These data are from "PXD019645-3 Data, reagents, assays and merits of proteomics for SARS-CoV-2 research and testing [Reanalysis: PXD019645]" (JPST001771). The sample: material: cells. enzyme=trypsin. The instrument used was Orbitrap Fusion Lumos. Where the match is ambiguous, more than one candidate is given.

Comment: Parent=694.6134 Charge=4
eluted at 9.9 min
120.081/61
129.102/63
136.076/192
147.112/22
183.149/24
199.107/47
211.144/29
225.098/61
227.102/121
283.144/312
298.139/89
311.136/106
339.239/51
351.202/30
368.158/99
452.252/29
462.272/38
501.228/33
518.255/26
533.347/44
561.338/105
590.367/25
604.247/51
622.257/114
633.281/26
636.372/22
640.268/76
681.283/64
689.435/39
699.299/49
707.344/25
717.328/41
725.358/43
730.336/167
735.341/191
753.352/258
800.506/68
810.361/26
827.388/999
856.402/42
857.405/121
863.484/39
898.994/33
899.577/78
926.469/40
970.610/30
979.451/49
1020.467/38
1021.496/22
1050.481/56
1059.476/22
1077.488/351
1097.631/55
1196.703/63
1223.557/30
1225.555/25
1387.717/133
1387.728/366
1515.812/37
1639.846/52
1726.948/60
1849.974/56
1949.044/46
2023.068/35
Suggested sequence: SHSGPSSLPEAPLKPPGPLVPPDQQDK - confident, 99%
Mods: none
Formula: C123H195N33O40
Precursor mass error: +0.2 ppm
Share of listed intensity explained: 57%
Bonds covered: 14 of 26
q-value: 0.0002
Neutral mass: 2774.424 Da
Order taken from the database: S1-H2, S3-S7, P9-E10, P12-L13, P15-G17, P18-L19, Q24-D26
Explained peaks: y1-H2O+ (129.10), y1+ (147.11), int LP-CO (183.15), int PE-CO (199.11), int LP (211.14), b2+ (225.10), int PE (227.10), int PEA (298.14), int PLK (339.24), int PPGPL (462.27), y4-NH3+ (501.23), y4+ (518.26), int PLKPP (533.35), int PPGPLV (561.34), int PLKPPG (590.37), b7-H2O+ (622.26), y5+ (633.28), int PEAPLK (636.37), b7+ (640.27), int PPDQQD (681.28), a8+ (725.36), y6+ (730.34), b8-H2O+ (735.34), b8+ (753.35), y7-NH3+ (810.36), y7+ (827.39), y16++ (863.48), y17++ (898.99), b10+ (979.45), b11+ (1050.48), y13+ (1387.72), y14+ (1515.81), b17+ (1639.85), b19+ (1849.97), b20+ (1949.04), y19+ (2023.07)